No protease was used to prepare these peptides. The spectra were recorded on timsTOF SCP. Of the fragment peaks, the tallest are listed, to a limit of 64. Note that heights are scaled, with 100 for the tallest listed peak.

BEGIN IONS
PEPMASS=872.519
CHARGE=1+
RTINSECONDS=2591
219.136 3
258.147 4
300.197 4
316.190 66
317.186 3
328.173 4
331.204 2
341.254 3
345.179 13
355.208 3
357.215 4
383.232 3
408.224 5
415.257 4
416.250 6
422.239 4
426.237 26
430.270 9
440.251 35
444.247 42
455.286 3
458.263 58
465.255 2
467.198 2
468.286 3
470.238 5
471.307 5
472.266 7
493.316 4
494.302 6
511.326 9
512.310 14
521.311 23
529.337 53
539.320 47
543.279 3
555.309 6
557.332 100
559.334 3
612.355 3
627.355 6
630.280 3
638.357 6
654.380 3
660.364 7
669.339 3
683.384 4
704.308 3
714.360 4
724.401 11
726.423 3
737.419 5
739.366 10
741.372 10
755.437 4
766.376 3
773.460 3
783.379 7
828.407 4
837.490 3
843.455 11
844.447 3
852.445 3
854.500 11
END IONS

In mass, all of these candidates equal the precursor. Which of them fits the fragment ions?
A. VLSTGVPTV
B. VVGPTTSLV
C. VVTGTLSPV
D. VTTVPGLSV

A = VLSTGVPTV.

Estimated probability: 99%
Annotation: y2 (219.136); TGV internal (258.147); b3 (300.197); y3 (316.190); STGV internal (345.179); b4-H2O (383.232); y4 (415.257); a5 (430.270); b5-H2O (440.251); b5 (458.263); y5 (472.266); a6 (529.337); b6-H2O (539.320); y6-H2O (555.309); b6 (557.332); b7 (654.380); y7 (660.364); b8-H2O (737.419); b8 (755.437); y8 (773.460); prec-H2O (854.500)